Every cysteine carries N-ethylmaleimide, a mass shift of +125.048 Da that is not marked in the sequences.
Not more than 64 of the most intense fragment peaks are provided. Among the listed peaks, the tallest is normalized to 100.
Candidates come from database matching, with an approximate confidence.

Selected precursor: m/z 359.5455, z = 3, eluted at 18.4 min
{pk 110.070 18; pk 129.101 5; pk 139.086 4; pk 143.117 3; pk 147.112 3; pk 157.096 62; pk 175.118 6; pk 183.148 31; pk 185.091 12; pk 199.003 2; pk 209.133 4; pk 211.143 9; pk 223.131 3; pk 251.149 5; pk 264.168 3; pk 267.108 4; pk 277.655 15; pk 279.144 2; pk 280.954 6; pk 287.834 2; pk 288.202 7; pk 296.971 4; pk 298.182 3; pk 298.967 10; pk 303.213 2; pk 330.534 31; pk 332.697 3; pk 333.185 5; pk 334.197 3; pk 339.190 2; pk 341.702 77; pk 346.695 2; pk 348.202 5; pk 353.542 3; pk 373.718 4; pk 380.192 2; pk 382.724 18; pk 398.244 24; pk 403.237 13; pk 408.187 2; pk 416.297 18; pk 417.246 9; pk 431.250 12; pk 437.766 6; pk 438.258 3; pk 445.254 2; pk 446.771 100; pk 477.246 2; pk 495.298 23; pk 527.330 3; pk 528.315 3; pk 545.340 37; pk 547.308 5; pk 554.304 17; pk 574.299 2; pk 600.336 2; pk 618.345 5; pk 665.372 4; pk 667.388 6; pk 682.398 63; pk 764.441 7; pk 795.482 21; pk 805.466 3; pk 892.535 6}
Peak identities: 147.112 y(1) +K, 303.213 y(2) +R, 416.297 y(3) +L, 545.340 y(4) +E, 682.398 y(5) +H, 341.702 y(5)++, 795.482 y(6) +L, 398.244 y(6)++, 892.535 y(7) +P, 446.771 y(7)++, 298.182 y(7)+++, 495.298 y(8)++ +P, 330.534 y(8)+++, 185.091 b(2) +SP, 129.101 y(1)-H2O, 527.330 y(4)-H2O, 528.315 y(4)-NH3, 264.168 y(4)-H2O++, 665.372 y(5)-NH3, 332.697 y(5)-H2O++, 437.766 y(7)-H2O++, 438.258 y(7)-NH3++, 157.096 a(2), 353.542 p-H2O+++, 183.148 internal PL-CO, 211.143 internal PL, 251.149 internal LH, 267.108 internal HE, 348.202 internal PLH, 380.192 internal LHE, 445.254 internal PPLH, 477.246 internal PLHE, 574.299 internal PPLHE, 110.070 imm H
Best hit: SPPLHELRK
Est. probability: 99%
Close rivals: none in contention
Bond coverage: 8 of 8
Stretches of unproven order: none

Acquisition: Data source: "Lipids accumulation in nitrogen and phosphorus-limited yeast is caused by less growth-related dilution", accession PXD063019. Species in the dataset: Yarrowia lipolytica and Rhodotorula toruloides. The sample: strain: IFO0880; material: cells; method: label-free data-dependent acquisition, Orbitrap Fusion Lumos. Digestion protease: trypsin. Peptide fragmentation: HCD.